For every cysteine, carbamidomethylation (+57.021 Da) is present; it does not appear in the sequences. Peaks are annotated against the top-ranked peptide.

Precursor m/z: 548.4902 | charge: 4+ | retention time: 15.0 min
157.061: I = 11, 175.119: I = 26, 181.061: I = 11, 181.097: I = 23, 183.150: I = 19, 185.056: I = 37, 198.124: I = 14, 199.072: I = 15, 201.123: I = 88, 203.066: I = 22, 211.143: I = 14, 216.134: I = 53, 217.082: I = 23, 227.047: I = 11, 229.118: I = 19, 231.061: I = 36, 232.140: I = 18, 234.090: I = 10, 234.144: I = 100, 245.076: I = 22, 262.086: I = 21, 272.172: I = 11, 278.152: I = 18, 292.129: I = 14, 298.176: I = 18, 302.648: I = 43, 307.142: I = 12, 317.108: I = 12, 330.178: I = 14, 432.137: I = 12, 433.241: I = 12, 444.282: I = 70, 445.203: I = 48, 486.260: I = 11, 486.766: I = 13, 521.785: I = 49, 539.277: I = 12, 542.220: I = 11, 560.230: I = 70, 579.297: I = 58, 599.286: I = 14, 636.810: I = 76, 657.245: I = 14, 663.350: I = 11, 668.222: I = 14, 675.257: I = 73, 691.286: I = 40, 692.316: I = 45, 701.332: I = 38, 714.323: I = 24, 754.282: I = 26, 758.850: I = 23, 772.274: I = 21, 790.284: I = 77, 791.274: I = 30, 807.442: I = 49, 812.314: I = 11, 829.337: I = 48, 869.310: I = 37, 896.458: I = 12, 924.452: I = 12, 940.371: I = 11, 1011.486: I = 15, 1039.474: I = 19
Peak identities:
| m/z | ion |
|---|---|
| 183.15 | internal PL-CO |
| 198.12 | b2-H2O |
| 201.12 | internal LS |
| 203.07 | internal DD-CO |
| 211.14 | internal PL |
| 216.13 | b2 |
| 217.08 | internal DE-CO |
| 231.06 | internal DD |
| 234.14 | y2 |
| 245.08 | internal DE |
| 298.18 | internal PLS |
| 317.11 | internal SGGD |
| 330.18 | b4 |
| 444.28 | y4 |
| 445.20 | b5 |
| 521.79 | y9²⁺ |
| 542.22 | b6-H2O |
| 560.23 | b6 |
| 579.30 | y10²⁺ |
| 636.81 | y11²⁺ |
| 657.25 | b7-H2O |
| 675.26 | b7 |
| 701.33 | y12²⁺ |
| 758.85 | y13²⁺ |
| 772.27 | b8-H2O |
| 790.28 | b8 |
Putative IDs:
1. KSGGDDDDEDDANREQPLSK (confidence 99%)
Monoisotopic mass: 2189.9309 Da
Error: +0.4 ppm
Share of listed intensity explained: 58%
Cleavages seen: 11 of 19
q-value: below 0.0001
Taxon: Echinococcus multilocularis
Residues whose order the peaks leave open: K1-S2, A12-Q16, P17-L18, S19-K20

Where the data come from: organism=Echinococcus multilocularis. Conditions of this sample: material: metacestode vesicle tissue; method: nanoLC C18, Q Exactive, data-dependent label-free. Protein cleavage by trypsin. The data were collected using HCD fragmentation.